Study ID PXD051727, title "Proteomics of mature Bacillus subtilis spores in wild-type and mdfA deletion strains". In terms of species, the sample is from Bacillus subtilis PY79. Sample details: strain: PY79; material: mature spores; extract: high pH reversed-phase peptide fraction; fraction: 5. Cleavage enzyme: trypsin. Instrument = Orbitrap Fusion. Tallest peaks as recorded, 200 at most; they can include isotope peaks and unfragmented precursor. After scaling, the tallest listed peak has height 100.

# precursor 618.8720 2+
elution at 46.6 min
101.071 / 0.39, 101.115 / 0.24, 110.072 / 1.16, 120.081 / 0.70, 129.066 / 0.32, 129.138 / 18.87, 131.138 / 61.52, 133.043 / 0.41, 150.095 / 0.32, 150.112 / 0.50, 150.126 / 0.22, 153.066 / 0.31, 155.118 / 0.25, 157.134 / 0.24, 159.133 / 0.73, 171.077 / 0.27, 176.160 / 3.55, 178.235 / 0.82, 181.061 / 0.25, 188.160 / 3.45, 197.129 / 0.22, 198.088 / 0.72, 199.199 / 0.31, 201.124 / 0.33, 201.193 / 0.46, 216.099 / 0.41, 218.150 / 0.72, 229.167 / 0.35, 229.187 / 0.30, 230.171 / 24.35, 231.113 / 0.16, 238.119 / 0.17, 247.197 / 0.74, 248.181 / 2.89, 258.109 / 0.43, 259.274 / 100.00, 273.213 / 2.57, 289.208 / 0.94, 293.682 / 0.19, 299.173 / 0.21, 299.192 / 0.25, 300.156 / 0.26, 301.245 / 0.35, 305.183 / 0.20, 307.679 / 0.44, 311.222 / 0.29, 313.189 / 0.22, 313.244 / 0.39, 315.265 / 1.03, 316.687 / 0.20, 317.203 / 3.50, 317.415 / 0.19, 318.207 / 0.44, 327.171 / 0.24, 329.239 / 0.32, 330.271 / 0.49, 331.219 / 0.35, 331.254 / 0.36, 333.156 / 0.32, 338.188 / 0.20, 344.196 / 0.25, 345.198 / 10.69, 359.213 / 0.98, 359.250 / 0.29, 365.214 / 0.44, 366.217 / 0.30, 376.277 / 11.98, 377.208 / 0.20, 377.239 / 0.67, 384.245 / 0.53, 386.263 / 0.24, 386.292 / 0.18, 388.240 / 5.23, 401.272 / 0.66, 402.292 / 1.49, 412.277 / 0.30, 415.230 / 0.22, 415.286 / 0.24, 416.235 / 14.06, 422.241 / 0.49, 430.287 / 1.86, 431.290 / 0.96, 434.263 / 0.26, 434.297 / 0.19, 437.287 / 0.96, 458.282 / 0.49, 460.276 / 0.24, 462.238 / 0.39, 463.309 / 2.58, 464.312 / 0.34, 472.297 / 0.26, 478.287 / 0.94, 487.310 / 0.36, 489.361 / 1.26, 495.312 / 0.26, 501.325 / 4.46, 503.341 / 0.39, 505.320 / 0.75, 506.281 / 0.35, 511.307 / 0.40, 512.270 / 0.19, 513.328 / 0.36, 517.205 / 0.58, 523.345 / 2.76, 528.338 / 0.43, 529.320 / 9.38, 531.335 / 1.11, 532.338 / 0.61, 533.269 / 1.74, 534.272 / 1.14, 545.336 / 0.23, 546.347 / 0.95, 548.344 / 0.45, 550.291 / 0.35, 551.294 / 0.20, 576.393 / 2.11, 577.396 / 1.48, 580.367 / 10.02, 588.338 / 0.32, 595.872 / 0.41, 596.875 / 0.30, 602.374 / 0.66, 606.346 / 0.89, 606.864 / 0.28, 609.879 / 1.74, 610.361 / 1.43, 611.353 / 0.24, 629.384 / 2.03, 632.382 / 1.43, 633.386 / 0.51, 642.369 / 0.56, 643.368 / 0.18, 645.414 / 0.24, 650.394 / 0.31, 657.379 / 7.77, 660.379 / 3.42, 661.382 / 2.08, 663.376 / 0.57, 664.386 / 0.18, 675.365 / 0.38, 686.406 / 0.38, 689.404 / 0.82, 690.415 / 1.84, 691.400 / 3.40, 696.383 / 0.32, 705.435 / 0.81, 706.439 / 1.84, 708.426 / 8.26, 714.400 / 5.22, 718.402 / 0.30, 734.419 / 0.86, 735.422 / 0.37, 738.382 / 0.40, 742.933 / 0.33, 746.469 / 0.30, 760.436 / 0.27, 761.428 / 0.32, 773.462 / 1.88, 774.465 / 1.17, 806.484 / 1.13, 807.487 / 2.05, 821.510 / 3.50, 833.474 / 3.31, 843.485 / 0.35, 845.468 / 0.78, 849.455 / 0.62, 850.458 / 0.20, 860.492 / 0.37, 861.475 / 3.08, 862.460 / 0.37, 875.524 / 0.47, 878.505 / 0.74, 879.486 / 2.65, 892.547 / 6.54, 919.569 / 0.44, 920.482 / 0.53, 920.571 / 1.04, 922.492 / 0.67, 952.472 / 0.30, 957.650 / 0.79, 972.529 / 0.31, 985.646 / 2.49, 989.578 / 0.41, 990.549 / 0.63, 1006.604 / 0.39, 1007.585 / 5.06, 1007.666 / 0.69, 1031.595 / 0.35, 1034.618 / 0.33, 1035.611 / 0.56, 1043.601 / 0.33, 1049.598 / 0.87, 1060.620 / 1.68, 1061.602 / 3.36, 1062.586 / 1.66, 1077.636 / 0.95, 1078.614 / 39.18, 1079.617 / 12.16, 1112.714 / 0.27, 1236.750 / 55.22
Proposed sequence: [TMT6plex]-DAIQGFK[TMT6plex] (confidence 0.99)
PTMs: a TMT 6/10/11-plex tag on the N-terminus and a TMT 6/10/11-plex tag on K7 | Chemical formula: C51[13C]8H95N11[15N]2O15 | Mass error: +1.2 ppm | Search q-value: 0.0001 | From protein: Acetoin:2,6-dichlorophenolindophenol oxidoreductase subunit alpha (acoA, O31404) | Location: 273-279 | Organism: Bacillus subtilis | Neutral mass: 1235.729 Da
What each peak is:
imm(Q) 101.07
imm(F) 120.08
tag reporter 129.14
tag reporter 131.14
tag ion 230.17
IQG internal 299.17
AIQ internal 313.19
a1 317.20
a1 M+1 318.21
QGF internal 333.16
b1 345.20
y1-NH3 359.25
y1 376.28
a2 388.24
b2 416.24
a3 501.33
b3-H2O 511.31
y2 523.35
b3 529.32
y3 580.37
p-NH3++ 610.36
a4 629.38
b4 657.38
a5 686.41
y4-H2O 690.42
y4-NH3 691.40
b5-H2O 696.38
y4 708.43
b5 714.40
y5 821.51
a6 833.47
b6 861.48
y6-NH3 875.52
y6 892.55